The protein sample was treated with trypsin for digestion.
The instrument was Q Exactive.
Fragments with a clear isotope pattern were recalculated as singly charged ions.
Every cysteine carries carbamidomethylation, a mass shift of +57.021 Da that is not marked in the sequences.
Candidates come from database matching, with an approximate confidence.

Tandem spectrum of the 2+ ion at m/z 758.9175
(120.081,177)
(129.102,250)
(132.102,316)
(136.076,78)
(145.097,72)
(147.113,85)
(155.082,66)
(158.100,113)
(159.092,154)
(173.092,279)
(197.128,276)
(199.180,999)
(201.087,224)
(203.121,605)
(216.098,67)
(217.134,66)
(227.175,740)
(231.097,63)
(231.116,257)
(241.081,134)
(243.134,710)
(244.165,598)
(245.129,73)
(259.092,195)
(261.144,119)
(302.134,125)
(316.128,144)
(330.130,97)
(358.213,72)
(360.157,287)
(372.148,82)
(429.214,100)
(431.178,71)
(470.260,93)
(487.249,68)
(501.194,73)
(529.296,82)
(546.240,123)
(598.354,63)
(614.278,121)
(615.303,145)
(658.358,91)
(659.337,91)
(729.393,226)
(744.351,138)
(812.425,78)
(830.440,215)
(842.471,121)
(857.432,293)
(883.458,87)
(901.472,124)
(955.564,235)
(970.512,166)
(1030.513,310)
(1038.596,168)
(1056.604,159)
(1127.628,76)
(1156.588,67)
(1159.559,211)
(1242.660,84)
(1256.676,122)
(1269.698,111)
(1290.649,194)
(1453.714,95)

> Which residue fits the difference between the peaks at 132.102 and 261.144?
The spacing comes out at 129.042. That corresponds to glutamate (E), residue mass 129.043.

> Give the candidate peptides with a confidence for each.
1. ILAGDKPFITAEEL (secure)

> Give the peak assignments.
y1	132.102
y2	261.144
y12	1290.649
b2	227.175
b5	470.260
b6	598.354
b8	842.471
b9	955.564
b10	1056.604
b11	1127.628
b12	1256.676
y2-H2O	243.134
y8-H2O	901.472
b10-H2O	1038.596
a2	199.180
int TAE	302.134
int AEE	330.130
int PFI	358.213
int TAEE	431.178
int PFITAE	659.337
imm F	120.081

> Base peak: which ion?
You are looking at a2 at m/z 199.180, which corresponds to the first 2 residues (IL), charge 1+, minus CO.

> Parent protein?
Alpha actinin (NEMVEDRAFT_v1g206855, A7S4X0), residues 839 to 852 (not unique: other genes encoding it, 1).

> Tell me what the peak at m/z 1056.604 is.
The ion b10 gives the peak at m/z 1056.604; it corresponds to the first 10 residues (ILAGDKPFIT), charge 1+.